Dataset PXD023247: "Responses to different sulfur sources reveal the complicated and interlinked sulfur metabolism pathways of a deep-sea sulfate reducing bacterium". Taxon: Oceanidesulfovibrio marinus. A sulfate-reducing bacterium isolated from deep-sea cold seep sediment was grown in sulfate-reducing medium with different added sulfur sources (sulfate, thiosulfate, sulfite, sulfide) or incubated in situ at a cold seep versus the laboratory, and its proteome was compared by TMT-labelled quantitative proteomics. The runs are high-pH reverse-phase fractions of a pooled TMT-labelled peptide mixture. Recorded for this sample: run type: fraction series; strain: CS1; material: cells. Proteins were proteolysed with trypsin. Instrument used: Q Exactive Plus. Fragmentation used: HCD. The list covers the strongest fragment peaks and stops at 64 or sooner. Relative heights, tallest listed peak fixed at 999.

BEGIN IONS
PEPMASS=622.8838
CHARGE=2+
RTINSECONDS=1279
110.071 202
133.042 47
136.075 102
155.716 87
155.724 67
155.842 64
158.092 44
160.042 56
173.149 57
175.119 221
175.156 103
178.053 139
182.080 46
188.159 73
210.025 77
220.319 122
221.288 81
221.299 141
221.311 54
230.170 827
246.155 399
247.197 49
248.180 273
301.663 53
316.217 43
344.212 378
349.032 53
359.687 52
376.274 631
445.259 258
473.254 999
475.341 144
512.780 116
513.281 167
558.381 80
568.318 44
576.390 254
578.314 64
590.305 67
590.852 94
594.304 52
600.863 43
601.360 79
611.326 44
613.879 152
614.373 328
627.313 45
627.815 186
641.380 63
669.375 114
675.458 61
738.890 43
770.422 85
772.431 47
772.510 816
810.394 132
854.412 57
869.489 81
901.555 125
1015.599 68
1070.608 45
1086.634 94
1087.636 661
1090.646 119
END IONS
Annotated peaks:
y1 376.27
y2 475.34
y3 576.39
y4 675.46
y5 772.51
y6 901.56
b1 344.21
b2 473.25
b4 669.38
b5 770.42
b6 869.49
y3-H2O 558.38
a1 316.22
a2 445.26
a4 641.38
precursor-H2O^2 613.88
precursor-NH3^2 614.37
cleaved tag 230.17
Peptide call: [TMT6plex]-NEPVTVK[TMT6plex]
P(correct): 0.99
Competing matches: none in contention
Elemental formula: C50[13C]8H99N11[15N]2O16
Calculated monoisotopic mass: 1243.7542 Da
Precursor error: -0.9 ppm
Explained intensity: 52%
Bond coverage: 6 of 6
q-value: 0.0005
Protein match: Uncharacterized protein (DQK91_12560, A0A6P1ZED4)
Taxon: Oceanidesulfovibrio marinus
Observed mass: 1243.753 Da
Residues whose order the peaks leave open: none